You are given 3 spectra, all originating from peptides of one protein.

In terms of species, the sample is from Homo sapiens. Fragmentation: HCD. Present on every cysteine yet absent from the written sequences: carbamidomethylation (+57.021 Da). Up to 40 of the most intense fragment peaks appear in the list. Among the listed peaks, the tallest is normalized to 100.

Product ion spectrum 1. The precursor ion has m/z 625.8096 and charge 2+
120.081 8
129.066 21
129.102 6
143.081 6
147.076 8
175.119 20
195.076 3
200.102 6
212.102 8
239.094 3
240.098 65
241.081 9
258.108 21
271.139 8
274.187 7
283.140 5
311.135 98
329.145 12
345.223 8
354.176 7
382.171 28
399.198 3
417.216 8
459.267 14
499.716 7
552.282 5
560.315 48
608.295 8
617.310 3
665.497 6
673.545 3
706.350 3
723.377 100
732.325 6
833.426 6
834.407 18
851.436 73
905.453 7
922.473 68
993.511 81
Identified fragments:
y1 +R 175.119
y2 +V 274.187
y3 +A 345.223
y4 +N 459.267
y5 +T 560.315
y6 +Y 723.377
y7 +Q 851.436
y8 +A 922.473
y9 +A 993.511
b2 +EQ 258.108
b3 +A 329.145
y6-NH3 706.350
y7-H2O 833.426
y7-NH3 834.407
y7-H2O 2+ 417.216
y8-NH3 905.453
y10-H2O 2+ 552.282
b2-H2O 240.098
b2-NH3 241.081
b3-H2O 311.135
b4-H2O 382.171
internal AA 143.081
internal QA 200.102
internal QAA 271.139
internal QAAQ 399.198
Peptide matches:
#1 EQAAQYTNAVR [99%]

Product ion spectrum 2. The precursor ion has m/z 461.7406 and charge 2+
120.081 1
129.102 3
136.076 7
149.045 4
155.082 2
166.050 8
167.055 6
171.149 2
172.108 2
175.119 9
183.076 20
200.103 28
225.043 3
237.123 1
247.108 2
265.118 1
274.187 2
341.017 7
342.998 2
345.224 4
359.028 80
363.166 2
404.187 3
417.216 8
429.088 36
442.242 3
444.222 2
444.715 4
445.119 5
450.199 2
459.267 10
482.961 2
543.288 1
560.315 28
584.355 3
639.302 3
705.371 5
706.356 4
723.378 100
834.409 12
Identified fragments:
y1 +R 175.119
y2 +V 274.187
y3 +A 345.224
y4 +N 459.267
y5 +T 560.315
y6 +Y 723.378
b2 +AQ 200.103
b3 +Y 363.166
y4-NH3 442.242
y5-NH3 543.288
y6-H2O 705.371
y6-NH3 706.356
y7-NH3 834.409
y7-H2O 2+ 417.216
b2-NH3 183.076
a2 172.108
internal YT-CO 237.123
internal YT-H2O 247.108
internal YT 265.118
internal YTNA 450.199
immonium Y 136.076
Peptide matches:
#1 AQYTNAVR [99%]

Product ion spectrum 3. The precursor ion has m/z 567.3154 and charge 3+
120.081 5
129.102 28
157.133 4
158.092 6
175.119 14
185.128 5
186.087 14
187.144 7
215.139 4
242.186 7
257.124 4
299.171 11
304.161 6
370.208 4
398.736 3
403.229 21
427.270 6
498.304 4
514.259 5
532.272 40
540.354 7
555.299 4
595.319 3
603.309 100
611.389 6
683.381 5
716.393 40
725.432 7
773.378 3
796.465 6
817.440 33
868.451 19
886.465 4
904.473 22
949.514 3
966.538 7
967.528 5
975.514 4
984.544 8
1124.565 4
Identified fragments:
y1 +R 175.119
y2 +E 304.161
y3 +V 403.229
y4 +E 532.272
y5 +A 603.309
y6 +L 716.393
y7 +T 817.440
y8 +S 904.473
y9 +A 975.514
b2 +IK 242.186
b4 +NA 427.270
b5 +I 540.354
b6 +A 611.389
b7 +N 725.432
b8 +A 796.465
b8 2+ 398.736
b10 +ST 984.544
y1-NH3 158.092
y4-H2O 514.259
y8-H2O 886.465
b10-H2O 966.538
b10-NH3 967.528
internal AI-CO 157.133
internal AI 185.128
internal NA 186.087
internal TL-CO 187.144
internal TL 215.139
internal ANA 257.124
internal NAI 299.171
internal NAIA 370.208
Peptide matches:
#1 IKNAIANASTLAEVER [98%]

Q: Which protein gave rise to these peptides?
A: U2 small nuclear ribonucleoprotein A' (SNRPA1, P09661).

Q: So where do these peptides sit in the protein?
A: EQAAQYTNAVR (10-20), AQYTNAVR (13-20), IKNAIANASTLAEVER (204-219).

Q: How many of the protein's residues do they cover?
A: 27 out of 255 residues (11%).